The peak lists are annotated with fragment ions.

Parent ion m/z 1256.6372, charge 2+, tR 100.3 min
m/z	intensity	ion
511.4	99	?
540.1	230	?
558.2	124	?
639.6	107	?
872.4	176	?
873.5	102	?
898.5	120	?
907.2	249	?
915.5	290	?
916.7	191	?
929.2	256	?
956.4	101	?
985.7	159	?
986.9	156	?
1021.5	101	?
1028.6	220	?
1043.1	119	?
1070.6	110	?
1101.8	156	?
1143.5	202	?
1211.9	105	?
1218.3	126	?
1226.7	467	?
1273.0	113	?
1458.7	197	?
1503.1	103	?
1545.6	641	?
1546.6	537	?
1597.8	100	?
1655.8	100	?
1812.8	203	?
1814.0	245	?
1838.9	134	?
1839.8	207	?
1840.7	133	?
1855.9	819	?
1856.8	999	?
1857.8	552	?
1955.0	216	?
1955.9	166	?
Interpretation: no reliable match
Observed mass: 2511.260 Da

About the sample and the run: Species in the dataset: Triticum aestivum and [Pennisetum] glaucum subsp. monodii. Sample conditions: extract: total protein, SDS-PAGE pre-fractionated, in-gel tryptic digest. Proteins were digested with trypsin. Mass spectrometer: LTQ Orbitrap Elite. Fragmentation method: CID. MS2 resolution: low (0.5 m/z tolerance).